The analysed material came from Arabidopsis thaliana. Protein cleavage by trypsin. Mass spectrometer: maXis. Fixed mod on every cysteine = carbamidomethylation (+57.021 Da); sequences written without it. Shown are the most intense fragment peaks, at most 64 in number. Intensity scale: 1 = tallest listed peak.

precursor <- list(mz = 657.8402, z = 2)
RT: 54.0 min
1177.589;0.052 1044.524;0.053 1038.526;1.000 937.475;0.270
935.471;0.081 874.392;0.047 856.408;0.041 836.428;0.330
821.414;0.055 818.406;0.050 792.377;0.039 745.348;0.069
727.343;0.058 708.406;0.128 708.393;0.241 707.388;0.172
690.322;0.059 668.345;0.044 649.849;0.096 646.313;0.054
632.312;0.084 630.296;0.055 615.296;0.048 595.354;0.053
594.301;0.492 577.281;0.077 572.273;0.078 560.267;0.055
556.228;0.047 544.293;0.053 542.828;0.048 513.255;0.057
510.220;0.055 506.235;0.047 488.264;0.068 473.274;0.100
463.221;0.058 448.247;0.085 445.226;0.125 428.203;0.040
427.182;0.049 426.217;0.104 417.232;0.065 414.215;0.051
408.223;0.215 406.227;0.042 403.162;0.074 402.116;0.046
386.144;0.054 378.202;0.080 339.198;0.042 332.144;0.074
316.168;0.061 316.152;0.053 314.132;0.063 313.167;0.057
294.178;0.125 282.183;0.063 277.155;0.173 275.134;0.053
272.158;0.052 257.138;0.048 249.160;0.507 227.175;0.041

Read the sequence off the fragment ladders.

With a charge of 2+, the precursor at m/z 657.8402 amounts to 1313.666 Da as a neutral molecule.

With water plus a proton (19.018) as the starting point, the y ladder from the C-terminus reads:
y2 294.178: +275.160 = tentatively F + K, order unknown
y3 408.223: +114.045 = N
y4 594.301: +186.078 = W
y5 707.388: +113.087 = L/I
y6 836.428: +129.040 = E
y7 937.475: +101.047 = T
y8 1038.526: +101.051 = T
MH+ - last y ion: 276.15 = tentatively L/I + Y, order unknown

b ladder, read from the N-terminal end, beginning with a proton (1.007):
b2 277.155: +276.148 = tentatively L/I + Y, order unknown
b3 378.202: +101.047 = T

What the steps support is <gap 276.148>TTELWN<gap 275.160>; they leave the rest open. I and L are not distinguished.

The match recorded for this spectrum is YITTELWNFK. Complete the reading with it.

276.148 Da is YI, whose residues add up to 276.147.
275.160 Da is FK, whose residues add up to 275.163.
Calculated mass 1313.666 Da; observed 1313.666 Da.

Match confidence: 99%
Ions assigned: a2 = 249.160; b2 = 277.155; y2 = 294.178; int TTE-H2O = 314.132; int TTE = 332.144; b3 = 378.202; y3 = 408.223; int LWN = 414.215; int ITTE = 445.226; y4-NH3 = 577.281; y4 = 594.301; y5 = 707.388; y6 = 836.428; y7 = 937.475; y8 = 1038.526